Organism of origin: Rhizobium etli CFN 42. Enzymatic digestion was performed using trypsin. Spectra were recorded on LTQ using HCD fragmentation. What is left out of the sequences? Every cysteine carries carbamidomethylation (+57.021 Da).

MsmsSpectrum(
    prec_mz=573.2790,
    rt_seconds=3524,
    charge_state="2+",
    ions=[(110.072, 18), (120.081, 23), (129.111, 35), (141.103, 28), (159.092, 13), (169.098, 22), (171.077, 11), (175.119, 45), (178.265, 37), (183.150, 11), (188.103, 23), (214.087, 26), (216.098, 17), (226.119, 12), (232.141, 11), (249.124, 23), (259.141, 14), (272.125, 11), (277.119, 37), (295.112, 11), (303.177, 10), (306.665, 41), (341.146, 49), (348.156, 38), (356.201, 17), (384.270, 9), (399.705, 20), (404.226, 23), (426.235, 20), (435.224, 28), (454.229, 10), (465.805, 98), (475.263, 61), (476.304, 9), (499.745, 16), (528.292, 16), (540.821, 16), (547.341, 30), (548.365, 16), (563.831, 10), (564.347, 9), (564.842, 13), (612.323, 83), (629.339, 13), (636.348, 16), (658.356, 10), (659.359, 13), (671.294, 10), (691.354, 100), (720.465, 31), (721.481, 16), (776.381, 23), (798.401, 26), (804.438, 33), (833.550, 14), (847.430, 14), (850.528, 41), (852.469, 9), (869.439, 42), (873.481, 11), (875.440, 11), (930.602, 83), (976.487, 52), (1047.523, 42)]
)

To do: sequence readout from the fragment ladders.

The neutral mass calculated from the precursor m/z 573.2790 and charge 2+ is 1144.543 Da.

y ladder (C-terminus first), start = water + proton (19.018):
y1 175.119: +156.101 = R
y2 232.141: +57.022 = G
y4 404.226: +172.085 = a gap consistent with A + T
y5 475.263: +71.037 = A
y6 612.323: +137.060 = H
y7 798.401: +186.078 = W
y8 869.439: +71.038 = A
Beyond the last y ion, up to the whole peptide (MH+): 276.11 = a gap consistent with E + F

b-ion ladder, read starting at the N-terminus, from a single proton (1.007):
b2 277.119: +276.112 = a gap consistent with E + F
b3 348.156: +71.037 = A
b5 671.294: +323.138 = a gap consistent with H + W

So far the sequence reads <gap 276.112>AWHA<gap 172.085>GR, with masses in place of the unread parts.

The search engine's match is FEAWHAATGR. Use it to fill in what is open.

The gap of 276.112 is FE, calculated 276.111.
The gap of 172.085 is AT, calculated 172.085.
Calculated mass 1144.541 Da; observed 1144.543 Da.

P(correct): 99%
Ion assignments: imm. H at 110.072; imm. F at 120.081; imm. W at 159.092; y1 at 175.119; y2 at 232.141; a2 at 249.124; b2 at 277.119; y6++ at 306.665; b3 at 348.156; y7++ at 399.705; y4 at 404.226; y8++ at 435.224; y5 at 475.263; y9++ at 499.745; y6 at 612.323; b5 at 671.294; y7 at 798.401; y8 at 869.439